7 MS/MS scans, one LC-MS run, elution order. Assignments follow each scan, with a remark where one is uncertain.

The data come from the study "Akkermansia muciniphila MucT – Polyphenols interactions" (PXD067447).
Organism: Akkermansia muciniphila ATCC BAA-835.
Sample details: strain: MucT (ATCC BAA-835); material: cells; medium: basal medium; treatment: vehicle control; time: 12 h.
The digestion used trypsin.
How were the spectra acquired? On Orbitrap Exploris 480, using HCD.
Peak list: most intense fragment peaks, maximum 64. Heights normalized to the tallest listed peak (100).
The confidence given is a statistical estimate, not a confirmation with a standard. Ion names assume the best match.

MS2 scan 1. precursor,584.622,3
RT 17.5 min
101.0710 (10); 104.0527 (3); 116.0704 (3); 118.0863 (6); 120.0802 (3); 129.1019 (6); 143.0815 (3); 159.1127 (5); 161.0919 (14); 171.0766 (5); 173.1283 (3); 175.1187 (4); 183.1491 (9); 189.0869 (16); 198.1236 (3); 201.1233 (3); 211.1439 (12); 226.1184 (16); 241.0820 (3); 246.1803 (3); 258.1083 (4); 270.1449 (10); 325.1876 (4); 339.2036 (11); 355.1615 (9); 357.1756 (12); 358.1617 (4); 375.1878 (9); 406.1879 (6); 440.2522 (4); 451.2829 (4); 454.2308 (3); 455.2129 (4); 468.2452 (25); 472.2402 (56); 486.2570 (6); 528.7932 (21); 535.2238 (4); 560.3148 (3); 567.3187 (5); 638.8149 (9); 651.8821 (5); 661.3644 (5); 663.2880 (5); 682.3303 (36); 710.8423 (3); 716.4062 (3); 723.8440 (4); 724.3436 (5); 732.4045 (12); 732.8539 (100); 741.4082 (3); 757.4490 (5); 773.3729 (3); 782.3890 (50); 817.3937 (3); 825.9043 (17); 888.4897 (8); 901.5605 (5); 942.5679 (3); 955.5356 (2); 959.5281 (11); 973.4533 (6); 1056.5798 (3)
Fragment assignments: 175.1187 is y1 +R; 406.1879 is y3 +GC[Propionamide]; 535.2238 is y4 +E; 663.2880 is y5 +Q; 973.4533 is y9; 638.8149 is y11²⁺ +FR; 682.3303 is y12²⁺ +S; 732.8539 is y13²⁺ +T; 782.3890 is y14²⁺ +V; 825.9043 is y15²⁺ +S; 189.0869 is b2 +TS; 723.8440 is y13-H2O²⁺; 724.3436 is y13-NH3²⁺; 817.3937 is y15-NH3²⁺; 171.0766 is b2-H2O; 270.1449 is b3-H2O; 161.0919 is a2; 173.1283 is int. VT-CO; 201.1233 is int. VT; 258.1083 is int. QE; 357.1756 is int. VQE; 375.1878 is int. SVTS; 101.0710 is Q immonium; 120.0802 is F immonium
Best match: TSVTSFRGPGVQEGC[Propionamide]R (medium)

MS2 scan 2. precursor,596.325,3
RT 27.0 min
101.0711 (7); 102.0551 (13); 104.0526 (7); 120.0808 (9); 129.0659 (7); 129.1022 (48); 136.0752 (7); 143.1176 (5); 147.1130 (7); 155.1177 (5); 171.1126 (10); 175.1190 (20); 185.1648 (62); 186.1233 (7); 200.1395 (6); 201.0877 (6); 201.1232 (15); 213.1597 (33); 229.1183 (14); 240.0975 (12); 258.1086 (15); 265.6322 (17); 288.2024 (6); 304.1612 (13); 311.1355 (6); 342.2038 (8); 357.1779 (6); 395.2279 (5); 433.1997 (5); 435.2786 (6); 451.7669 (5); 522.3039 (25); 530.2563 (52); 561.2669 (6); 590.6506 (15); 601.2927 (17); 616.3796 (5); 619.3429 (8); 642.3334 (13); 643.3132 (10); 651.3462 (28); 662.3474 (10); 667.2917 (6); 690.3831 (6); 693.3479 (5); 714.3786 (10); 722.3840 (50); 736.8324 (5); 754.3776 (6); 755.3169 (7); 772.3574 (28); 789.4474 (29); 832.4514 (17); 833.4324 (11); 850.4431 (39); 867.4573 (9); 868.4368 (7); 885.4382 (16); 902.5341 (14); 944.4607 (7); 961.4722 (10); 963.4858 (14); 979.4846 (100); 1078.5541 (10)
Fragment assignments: 147.1130 is y1 +K; 619.3429 is y5; 789.4474 is y7 +GI; 395.2279 is y7²⁺; 902.5341 is y8 +I; 451.7669 is y8²⁺; 155.1177 is b1 +[Delta:H(2)C(2)]-K; 643.3132 is b5; 772.3574 is b6 +E; 885.4382 is b7 +I; 129.1022 is y1-H2O; 590.6506 is prec-NH3³⁺; 101.0711 is Q immonium; 102.0551 is E immonium; 104.0526 is M immonium
Best match: [Delta:H(2)C(2)]-KMEEVEIIGIKDTQK (very low)

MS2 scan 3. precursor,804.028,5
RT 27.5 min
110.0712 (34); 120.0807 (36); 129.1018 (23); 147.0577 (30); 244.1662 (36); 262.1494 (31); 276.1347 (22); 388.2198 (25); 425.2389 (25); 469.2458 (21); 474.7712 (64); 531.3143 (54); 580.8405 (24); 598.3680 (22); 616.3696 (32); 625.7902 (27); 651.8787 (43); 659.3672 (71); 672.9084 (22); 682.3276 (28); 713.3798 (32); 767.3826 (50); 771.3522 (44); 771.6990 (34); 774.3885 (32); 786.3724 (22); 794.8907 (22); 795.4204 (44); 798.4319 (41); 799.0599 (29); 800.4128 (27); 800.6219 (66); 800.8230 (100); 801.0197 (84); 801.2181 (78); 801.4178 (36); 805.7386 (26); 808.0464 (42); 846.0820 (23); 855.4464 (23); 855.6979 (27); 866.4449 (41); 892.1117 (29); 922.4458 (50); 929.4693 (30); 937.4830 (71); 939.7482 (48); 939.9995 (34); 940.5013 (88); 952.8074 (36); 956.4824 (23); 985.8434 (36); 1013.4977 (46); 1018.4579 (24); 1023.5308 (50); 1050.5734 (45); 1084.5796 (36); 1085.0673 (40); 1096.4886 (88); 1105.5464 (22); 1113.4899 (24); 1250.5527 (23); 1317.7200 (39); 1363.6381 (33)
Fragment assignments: 262.1494 is y2 +SR; 651.8787 is y11²⁺; 940.5013 is y16²⁺; 952.8074 is y24³⁺; 985.8434 is y25³⁺ +V; 1023.5308 is y26³⁺ +L; 598.3680 is b5; 425.2389 is b7²⁺ +HN; 474.7712 is b8²⁺ +V; 531.3143 is b9²⁺ +L; 580.8405 is b10²⁺ +V; 616.3696 is b11²⁺ +A; 672.9084 is b12²⁺ +L; 800.4128 is prec-H2O⁵⁺; 800.6219 is prec-NH3⁵⁺; 110.0712 is H immonium; 120.0807 is F immonium; 800.8230 is prec-NH3⁵⁺ isotope; 801.0197 is prec-NH3⁵⁺ 2nd isotope; 801.2181 is prec-NH3⁵⁺ 3rd isotope
Best match: RLAEKHNVLVALHTDHC[Propionamide]QPEHVDTFLRPLIAESR (very low)

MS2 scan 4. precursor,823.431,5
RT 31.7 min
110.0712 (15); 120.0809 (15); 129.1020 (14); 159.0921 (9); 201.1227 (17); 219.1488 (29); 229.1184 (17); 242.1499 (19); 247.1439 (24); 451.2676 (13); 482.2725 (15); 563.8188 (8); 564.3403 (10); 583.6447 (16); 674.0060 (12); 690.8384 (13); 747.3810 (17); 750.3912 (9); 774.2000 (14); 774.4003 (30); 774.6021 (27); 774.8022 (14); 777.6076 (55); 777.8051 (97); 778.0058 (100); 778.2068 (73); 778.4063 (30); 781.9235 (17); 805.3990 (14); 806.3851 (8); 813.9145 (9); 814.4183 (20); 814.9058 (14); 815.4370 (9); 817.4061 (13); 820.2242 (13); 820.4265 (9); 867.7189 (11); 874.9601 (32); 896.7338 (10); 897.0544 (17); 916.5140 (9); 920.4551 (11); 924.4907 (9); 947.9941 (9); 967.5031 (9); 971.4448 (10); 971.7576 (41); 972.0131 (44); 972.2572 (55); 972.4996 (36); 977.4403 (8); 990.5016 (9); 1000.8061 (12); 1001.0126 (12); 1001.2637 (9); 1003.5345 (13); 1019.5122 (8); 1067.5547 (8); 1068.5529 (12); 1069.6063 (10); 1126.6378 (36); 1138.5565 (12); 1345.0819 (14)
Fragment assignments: 451.2676 is y3 +LYR; 564.3403 is y4 +I; 815.4370 is y6 +NH; 1126.6378 is y9 +PTL; 563.8188 is y9²⁺; 781.9235 is y13²⁺; 874.9601 is y14²⁺ +W; 583.6447 is y14³⁺; 924.4907 is y15²⁺ +V; 1003.5345 is y17²⁺ +GT; 1067.5547 is y18²⁺ +Q; 777.6076 is y34⁵⁺; 229.1184 is b2 +LD; 201.1227 is a2; 110.0712 is H immonium; 159.0921 is W immonium; 777.8051 is y34⁵⁺ isotope; 778.0058 is y34⁵⁺ 2nd isotope; 778.2068 is y34⁵⁺ 3rd isotope
Best match: LDPAYGRPEKETNHITGVQGTVWGEHLPTLNHILYR at M+1 (medium) or LDPAYGRPEKETN[Deamidated]HITGVQGTVWGEHLPTLNHILYR (very low)
Either deamidation, or the instrument picked a heavier isotope.

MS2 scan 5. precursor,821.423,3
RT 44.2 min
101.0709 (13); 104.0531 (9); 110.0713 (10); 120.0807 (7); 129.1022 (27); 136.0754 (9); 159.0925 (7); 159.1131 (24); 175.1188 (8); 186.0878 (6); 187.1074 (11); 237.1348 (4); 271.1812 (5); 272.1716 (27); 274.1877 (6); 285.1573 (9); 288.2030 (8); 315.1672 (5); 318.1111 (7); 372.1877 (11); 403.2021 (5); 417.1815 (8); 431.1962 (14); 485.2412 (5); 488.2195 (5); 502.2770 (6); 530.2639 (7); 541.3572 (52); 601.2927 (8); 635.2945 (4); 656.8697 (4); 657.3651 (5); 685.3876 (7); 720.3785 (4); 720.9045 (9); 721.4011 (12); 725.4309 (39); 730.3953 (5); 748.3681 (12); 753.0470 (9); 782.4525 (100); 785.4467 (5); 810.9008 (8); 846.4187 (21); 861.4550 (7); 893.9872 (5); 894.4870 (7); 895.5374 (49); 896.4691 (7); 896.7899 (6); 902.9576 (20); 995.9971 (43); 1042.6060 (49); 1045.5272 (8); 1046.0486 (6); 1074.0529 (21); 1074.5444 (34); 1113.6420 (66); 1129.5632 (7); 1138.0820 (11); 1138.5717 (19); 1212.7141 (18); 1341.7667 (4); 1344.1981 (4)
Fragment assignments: 175.1188 is y1 +R; 288.2030 is y2 +I; 541.3572 is y4 +PR; 271.1812 is y4²⁺; 810.9008 is y13²⁺; 846.4187 is y14²⁺ +A; 902.9576 is y15²⁺ +L; 995.9971 is y16²⁺ +W; 1045.5272 is y17²⁺ +V; 1074.0529 is y18²⁺ +G; 1138.0820 is y19²⁺ +Q; 187.1074 is b2 +SV; 315.1672 is b3 +Q; 372.1877 is b4 +G; 896.4691 is y7-H2O; 1129.5632 is y19-NH3²⁺; 894.4870 is b9-H2O; 159.1131 is a2; 285.1573 is int. VQG; 101.0709 is Q immonium; 136.0754 is Y immonium; 159.0925 is W immonium
Best match: SVQGVWLAAYLEETEEDPRIR at M+1 (high)

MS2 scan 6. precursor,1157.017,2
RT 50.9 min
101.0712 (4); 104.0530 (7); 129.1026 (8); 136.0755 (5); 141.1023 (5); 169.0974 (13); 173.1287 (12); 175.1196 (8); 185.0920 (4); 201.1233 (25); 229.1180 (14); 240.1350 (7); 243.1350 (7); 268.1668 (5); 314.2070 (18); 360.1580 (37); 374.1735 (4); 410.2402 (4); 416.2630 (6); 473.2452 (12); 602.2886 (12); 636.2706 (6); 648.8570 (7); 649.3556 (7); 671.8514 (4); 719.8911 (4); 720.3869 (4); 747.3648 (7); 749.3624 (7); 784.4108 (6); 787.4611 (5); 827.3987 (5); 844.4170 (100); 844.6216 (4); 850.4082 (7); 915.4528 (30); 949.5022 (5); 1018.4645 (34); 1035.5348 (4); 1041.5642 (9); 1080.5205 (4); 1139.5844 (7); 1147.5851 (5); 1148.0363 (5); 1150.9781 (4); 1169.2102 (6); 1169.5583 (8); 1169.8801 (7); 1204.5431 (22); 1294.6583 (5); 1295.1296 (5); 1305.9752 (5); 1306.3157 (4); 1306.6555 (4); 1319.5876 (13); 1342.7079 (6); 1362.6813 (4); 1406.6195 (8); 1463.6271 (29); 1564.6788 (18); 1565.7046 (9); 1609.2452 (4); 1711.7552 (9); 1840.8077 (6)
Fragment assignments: 175.1196 is y1 +R; 416.2630 is y3 +QL; 747.3648 is y6 +PCM; 844.4170 is y7 +P; 1018.4645 is y8 +C[Propionamide]; 1204.5431 is y9 +W; 1319.5876 is y10 +D; 1406.6195 is y11 +S; 1463.6271 is y12 +G; 1564.6788 is y13 +T; 1711.7552 is y14 +F; 1840.8077 is y15 +E; 229.1180 is b2 +DL; 360.1580 is b3 +M; 473.2452 is b4 +I; 602.2886 is b5 +E; 749.3624 is b6 +F; 850.4082 is b7 +T; 827.3987 is y7-NH3; 201.1233 is a2; 243.1350 is int. IE; 374.1735 is int. MIE; 101.0712 is Q immonium; 104.0530 is M immonium
Best match: DLMIEFTGSDWC[Propionamide]PPCMQLR (medium)

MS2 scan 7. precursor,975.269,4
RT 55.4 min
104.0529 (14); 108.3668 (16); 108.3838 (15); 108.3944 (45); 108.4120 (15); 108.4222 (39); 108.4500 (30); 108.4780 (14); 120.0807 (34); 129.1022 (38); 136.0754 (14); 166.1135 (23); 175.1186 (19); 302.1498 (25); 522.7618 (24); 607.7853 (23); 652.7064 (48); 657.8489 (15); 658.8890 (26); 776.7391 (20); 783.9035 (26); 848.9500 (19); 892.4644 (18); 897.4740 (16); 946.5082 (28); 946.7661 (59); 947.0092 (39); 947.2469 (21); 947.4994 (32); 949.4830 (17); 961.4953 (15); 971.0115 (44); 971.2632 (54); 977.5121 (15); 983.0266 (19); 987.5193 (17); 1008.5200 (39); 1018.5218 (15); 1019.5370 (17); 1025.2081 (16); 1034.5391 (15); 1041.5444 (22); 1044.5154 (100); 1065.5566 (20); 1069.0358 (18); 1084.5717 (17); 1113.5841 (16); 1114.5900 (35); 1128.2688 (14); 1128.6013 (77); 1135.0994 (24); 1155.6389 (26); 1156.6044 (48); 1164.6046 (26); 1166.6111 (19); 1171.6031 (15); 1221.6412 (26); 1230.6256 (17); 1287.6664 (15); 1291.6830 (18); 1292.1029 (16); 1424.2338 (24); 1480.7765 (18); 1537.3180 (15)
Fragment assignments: 1044.5154 is y10; 522.7618 is y10²⁺; 1230.6256 is y12 +SV; 977.5121 is b9; 1034.5391 is b10 +G; 983.0266 is b18²⁺; 1164.6046 is b21²⁺ +FDT; 776.7391 is b21³⁺; 129.1022 is y1-H2O; 104.0529 is M immonium; 120.0807 is F immonium; 136.0754 is Y immonium
Best match: SLYKALTEAGIAIEN[Deamidated]KNFFDTLLLSVPGQADAMVQK at M+1 (very low) or SLYKALTEAGIAIENKN[Deamidated]FFDTLLLSVPGQADAMVQK at M+1 (very low) or SLYKALTEAGIAIENKNFFDTLLLSVPGQADAMVQK at M+2 (very low)
Either deamidation, or the instrument picked a heavier isotope.